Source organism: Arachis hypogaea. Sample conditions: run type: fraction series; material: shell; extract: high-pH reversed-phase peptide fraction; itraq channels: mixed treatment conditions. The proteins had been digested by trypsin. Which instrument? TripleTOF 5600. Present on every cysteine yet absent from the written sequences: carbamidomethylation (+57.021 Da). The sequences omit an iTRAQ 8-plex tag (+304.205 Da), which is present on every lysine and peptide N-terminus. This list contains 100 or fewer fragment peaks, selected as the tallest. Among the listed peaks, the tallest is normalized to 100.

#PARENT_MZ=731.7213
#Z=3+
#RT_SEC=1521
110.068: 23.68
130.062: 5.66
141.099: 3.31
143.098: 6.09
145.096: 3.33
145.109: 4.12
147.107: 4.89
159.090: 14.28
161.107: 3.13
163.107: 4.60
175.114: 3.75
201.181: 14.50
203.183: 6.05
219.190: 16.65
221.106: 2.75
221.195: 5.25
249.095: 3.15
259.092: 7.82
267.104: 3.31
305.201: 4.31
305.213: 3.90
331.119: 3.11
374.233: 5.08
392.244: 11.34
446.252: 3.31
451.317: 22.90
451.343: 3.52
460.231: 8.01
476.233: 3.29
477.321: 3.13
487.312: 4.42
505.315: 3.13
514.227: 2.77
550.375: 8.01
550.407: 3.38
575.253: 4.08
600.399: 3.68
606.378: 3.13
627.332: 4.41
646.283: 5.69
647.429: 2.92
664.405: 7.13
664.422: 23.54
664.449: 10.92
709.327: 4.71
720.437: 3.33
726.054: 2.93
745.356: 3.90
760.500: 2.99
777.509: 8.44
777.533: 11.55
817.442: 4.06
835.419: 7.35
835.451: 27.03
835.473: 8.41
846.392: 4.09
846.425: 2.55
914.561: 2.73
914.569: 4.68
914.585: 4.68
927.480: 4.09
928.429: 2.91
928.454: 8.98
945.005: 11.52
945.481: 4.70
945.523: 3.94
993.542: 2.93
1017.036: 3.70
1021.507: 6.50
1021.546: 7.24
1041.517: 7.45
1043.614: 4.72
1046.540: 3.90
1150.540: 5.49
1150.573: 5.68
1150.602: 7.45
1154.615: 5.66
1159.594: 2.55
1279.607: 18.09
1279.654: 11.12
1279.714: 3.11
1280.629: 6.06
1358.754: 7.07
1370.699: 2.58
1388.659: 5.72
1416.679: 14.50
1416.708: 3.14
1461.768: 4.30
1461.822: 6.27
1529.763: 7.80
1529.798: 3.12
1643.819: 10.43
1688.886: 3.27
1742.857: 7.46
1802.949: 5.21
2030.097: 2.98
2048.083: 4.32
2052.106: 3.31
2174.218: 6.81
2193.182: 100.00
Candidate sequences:
  SLTNDWEEHLNVK (0.99)
Modifications: only the fixed ones
Calculated mass: 2192.1687 Da
Intensity explained: 43%
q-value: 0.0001
Residues whose order the peaks leave open: N4-D5
Assigned peaks: p = 2193.182 | b5 = 835.451 | y3 = 664.422 | y1 = 451.317 | b8 = 1279.607 | b9 = 1416.679 | imm. W = 159.090 | b1 = 392.244 | b11 = 1643.819 | y4 = 777.509 | b10 = 1529.763 | b12 = 1742.857 | y8 = 1358.754 | b6 = 1021.507 | b7 = 1150.573 | y6 = 1043.614 | y5 = 914.569 | b2-H2O = 487.312 | b5-H2O = 817.442 | tag ion = 305.213 | y11 = 1688.886 | b3 = 606.378 | y4-NH3 = 760.500 | p-NH3+++ = 726.054